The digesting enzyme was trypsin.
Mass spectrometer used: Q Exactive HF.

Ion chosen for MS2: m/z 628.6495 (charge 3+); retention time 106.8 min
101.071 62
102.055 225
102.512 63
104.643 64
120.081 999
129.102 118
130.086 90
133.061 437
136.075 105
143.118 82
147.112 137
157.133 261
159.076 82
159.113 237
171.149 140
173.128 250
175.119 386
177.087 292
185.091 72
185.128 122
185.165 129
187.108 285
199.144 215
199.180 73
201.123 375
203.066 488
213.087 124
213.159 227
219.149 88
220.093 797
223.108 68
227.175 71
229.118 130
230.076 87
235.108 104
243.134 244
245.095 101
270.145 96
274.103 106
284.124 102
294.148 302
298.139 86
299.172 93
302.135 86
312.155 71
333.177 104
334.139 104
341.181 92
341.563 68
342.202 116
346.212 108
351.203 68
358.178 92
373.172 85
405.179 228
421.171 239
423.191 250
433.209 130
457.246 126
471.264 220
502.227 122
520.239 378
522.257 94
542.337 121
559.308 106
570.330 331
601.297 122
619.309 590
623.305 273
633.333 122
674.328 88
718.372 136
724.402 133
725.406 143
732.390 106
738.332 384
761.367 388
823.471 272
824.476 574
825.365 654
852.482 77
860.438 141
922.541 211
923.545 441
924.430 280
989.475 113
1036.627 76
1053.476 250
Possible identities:
  VSDAFVVLEVSDTVEM(+15.99)K - 0.99
Elemental formula: C82H134N18O30S; Calculated monoisotopic mass: 1882.9234 Da; Error: +1.7 ppm; Cleavages seen: 15 of 16; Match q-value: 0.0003; Order not shown by the fragments: V1-S2
Fragment matches:
- y_1, 147.112
- y_2, 294.148
- y_3, 423.191
- y_4, 522.257
- y_5, 623.305
- y_5^2, 312.155
- y_6, 738.332
- y_7, 825.365
- y_8, 924.430
- y_9, 1053.476
- b_2, 187.108
- b_3, 302.135
- b_4, 373.172
- b_5, 520.239
- b_6, 619.309
- b_7, 718.372
- y_1-H2O, 129.102
- y_1-NH3, 130.086
- y_3-H2O, 405.179
- y_5-CH4SO, 559.308
- y_7-CH4SO, 761.367
- y_8-CH4SO, 860.438
- y_9-CH4SO, 989.475
- b_3-H2O, 284.124
- b_5-H2O, 502.227
- b_6-H2O, 601.297
- a_2, 159.113
- int. SDA, 274.103
- int. DAF, 334.139
- int. VLE, 342.202
- int. FVV, 346.212
- int. SDAF, 421.171
- int. DAFV, 433.209
- imm. E, 102.055
- imm. F, 120.081